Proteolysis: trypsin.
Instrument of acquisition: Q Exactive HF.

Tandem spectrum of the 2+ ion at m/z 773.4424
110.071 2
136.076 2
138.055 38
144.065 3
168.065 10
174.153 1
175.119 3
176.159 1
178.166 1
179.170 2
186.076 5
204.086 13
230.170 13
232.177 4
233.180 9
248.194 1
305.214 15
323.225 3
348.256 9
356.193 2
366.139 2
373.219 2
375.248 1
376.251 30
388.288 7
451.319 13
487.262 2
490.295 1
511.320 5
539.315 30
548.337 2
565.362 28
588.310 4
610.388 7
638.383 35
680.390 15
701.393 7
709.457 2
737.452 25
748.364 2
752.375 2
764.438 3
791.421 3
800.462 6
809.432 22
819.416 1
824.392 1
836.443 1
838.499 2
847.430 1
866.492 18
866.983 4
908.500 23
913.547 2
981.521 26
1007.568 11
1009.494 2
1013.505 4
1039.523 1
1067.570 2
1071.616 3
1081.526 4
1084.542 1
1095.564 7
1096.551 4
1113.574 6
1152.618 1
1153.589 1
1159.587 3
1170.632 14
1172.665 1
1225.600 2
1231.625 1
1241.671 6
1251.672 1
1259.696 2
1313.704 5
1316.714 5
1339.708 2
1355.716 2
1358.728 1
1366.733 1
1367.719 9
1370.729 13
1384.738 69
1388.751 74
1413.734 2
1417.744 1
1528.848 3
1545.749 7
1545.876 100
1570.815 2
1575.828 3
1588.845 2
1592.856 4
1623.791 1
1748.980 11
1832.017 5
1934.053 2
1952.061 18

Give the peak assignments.
451.319 y1+
565.362 y2+
680.390 y3+
809.432 y4+
908.500 y5+
1007.568 y6+
1170.632 y7+
376.251 b1+
539.315 b2+
638.383 b3+
737.452 b4+
866.492 b5+
981.521 b6+
1095.564 b7+
548.337 y2-NH3+
791.421 y4-H2O+
1152.618 y7-H2O+
348.256 a1+
511.320 a2+
610.388 a3+
709.457 a4+
838.499 a5+
1067.570 a7+
764.438 p-H2O++
1545.876 p+
136.076 imm. Y
305.214 whole tag

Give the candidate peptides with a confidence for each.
{"[TMTpro]-AYVVEDNK[TMTpro]": "99%"}

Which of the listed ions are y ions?
y1, y2, y3, y4, y5, y6 and y7.

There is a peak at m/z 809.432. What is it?
The annotation at m/z 809.432 is y4+, which stands for the last 4 residues (EDNK), charge 1+.

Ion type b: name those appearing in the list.
b1, b2, b3, b4, b5, b6 and b7.